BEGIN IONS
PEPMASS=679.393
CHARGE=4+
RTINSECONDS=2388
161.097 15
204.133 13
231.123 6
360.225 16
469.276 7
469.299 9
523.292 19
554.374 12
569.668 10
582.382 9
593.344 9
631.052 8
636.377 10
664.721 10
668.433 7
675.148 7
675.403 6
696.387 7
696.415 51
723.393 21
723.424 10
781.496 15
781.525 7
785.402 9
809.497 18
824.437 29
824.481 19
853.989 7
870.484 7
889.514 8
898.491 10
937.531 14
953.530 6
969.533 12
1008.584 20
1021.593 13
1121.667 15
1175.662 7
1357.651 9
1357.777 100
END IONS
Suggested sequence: ARIAGINIPDHKHAVIALTSIYGVGK
Match confidence: 99%
Elemental formula: C123H204N36O33; Bonds covered: 13 of 25; Protein match: Small ribosomal subunit protein uS13 (rpsM, P0A7T1); Species: Escherichia coli
Fragment matches: prec^2 at 1357.777, b7 at 696.415, y8 at 824.437, y7 at 723.393, y10 at 1008.584, y5 at 523.292, b8 at 809.497, y4 at 360.225, y11 at 1121.667, y9 at 937.531, y2 at 204.133, b10 at 1021.593, a6 at 554.374, y6 at 636.377, b16^3 at 569.668, b19^3 at 664.721, b6 at 582.382, b17^3 at 593.344, b17^2 at 889.514, prec-NH3^4 at 675.148, y9^2 at 469.276, b16^2 at 853.989, y18^2 at 953.530, prec-NH3^4+i at 675.403

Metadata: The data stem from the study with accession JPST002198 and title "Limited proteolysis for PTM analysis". A mycobacterial DNA-binding protein with a long lysine-rich intrinsically disordered region was analysed for post-translational modifications by limited trypsin proteolysis. The native mycobacterial protein was compared with a recombinant version expressed in E. coli, which lacked the lysine methylation. The proteins were cleaved with trypsin. The instrument was TripleTOF 5600.